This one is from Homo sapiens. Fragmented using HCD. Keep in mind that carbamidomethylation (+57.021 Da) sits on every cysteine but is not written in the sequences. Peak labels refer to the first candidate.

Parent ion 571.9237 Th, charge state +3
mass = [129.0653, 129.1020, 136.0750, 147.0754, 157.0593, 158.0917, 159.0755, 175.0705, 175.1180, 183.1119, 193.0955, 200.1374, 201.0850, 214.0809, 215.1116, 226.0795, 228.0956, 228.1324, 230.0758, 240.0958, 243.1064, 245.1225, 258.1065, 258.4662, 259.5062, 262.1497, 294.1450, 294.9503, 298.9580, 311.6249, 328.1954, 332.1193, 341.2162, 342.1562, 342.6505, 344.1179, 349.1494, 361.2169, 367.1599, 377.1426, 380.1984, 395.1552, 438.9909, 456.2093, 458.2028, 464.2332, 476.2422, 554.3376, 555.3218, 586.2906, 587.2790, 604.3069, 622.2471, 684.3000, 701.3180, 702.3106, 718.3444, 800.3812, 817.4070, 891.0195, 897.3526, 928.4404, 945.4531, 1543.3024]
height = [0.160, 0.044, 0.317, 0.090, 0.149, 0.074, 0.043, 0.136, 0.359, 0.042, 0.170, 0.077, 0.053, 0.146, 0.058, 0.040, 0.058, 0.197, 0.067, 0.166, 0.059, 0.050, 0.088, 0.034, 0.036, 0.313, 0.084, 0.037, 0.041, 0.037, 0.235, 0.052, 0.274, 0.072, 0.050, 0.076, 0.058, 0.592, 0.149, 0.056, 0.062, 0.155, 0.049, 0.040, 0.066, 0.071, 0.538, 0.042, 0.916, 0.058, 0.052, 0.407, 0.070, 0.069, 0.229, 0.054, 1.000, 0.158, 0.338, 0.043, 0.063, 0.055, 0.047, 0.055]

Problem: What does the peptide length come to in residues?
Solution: Its length is 16 residues.

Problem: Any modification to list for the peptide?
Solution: No, none to report.

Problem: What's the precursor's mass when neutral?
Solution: Taking the proton mass 1.00728 off the m/z and then multiplying by 3 gives 1712.749 Da.

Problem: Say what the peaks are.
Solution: 175.1180: y1 +R, 262.1497: y2 +S, 361.2169: y3 +V, 476.2422: y4 +D, 604.3069: y5 +Q, 718.3444: y6 +N, 817.4070: y7 +V, 175.0705: b2 +SS, 395.1552: b4 +GY, 897.3526: b9, 158.0917: y1-17, 245.1225: y2-17, 586.2906: y5-18, 587.2790: y5-17, 294.1450: y5-17^2, 701.3180: y6-17, 800.3812: y7-17, 928.4404: y8-17, 464.2332: y8-18^2, 157.0593: b2-18, 214.0809: b3-18, 377.1426: b4-18, 622.2471: b7-18, 147.0754: a2, 367.1599: a4, 159.0755: internal SA, 200.1374: internal QV-28, 201.0850: internal AE, 215.1116: internal NQ-28, 228.1324: internal QV, 240.0958: internal EQ-18, 243.1064: internal NQ, 258.1065: internal EQ, 136.0750: imm. Y

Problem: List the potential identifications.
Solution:
1. SSGYSSAEQVNQDVSR [99%]

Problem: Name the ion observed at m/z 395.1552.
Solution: Peak m/z 395.1552 -> b4: the first 4 residues (SSGY), charge 1+.

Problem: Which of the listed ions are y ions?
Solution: y1, y2, y3, y4, y5, y6 and y7.